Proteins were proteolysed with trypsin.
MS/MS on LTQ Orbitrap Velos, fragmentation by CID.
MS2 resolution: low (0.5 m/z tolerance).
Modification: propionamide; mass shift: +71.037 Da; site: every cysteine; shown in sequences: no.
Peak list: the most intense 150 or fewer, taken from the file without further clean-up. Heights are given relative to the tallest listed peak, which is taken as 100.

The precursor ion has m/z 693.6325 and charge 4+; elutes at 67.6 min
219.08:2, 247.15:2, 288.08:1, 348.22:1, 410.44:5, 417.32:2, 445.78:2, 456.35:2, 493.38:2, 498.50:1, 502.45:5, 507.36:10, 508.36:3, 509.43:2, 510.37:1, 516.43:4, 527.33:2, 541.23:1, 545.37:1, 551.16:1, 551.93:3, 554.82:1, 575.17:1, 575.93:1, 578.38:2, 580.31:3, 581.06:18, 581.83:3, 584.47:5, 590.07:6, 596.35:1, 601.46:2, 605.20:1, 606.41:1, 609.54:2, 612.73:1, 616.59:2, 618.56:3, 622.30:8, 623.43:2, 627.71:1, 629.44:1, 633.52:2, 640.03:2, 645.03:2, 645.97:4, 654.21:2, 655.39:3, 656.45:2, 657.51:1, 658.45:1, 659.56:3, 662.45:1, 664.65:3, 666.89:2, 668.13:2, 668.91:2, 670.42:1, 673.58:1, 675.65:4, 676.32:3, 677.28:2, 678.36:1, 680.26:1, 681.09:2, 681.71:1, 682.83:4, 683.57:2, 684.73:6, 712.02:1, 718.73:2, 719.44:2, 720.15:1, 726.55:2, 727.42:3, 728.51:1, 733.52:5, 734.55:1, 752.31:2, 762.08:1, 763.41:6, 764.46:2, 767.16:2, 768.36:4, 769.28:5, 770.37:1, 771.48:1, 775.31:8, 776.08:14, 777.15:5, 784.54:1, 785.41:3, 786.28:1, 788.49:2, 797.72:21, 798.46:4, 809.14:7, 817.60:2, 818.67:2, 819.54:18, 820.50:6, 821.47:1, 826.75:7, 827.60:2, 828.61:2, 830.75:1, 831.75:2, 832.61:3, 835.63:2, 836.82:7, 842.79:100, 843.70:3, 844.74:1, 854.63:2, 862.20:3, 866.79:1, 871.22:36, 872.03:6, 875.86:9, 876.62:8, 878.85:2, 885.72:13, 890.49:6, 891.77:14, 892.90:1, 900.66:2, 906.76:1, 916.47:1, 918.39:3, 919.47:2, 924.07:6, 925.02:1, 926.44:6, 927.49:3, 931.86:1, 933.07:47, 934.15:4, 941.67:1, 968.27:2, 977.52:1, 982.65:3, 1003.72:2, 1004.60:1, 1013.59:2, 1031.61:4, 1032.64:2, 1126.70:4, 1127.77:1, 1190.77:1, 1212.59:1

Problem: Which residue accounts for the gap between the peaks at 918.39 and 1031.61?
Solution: The gap comes to 113.22. The residue that fits is leucine or isoleucine (L/I), residue mass 113.08.

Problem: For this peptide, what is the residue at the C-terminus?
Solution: Lysine [K].

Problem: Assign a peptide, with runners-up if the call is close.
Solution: VFTTRPDTIFGATYVVLAPEHPLVK (prob. 99%)

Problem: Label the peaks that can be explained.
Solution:
- b2, 247.15
- y16+++ or b10-H2O++, 581.06
- y13++, 733.52
- y15++, 797.72
- y7, 819.54
- y7 M+1, 820.50
- y23+++ or b23+++, 842.79
- y16++, 871.22
- b24+++ or b16-H2O++, 875.86
- y24+++, 891.77
- b8, 918.39
- b8 M+1, 919.47
- b9-H2O, 1013.59
- b9, 1031.61
- b9 M+1, 1032.64

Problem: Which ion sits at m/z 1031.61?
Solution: m/z 1031.61 is b9: the first 9 residues (VFTTRPDTI), charge 1+.

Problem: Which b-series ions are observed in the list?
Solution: b2, b8 and b9.

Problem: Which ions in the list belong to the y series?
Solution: y7, y13, y15, y16 and y24.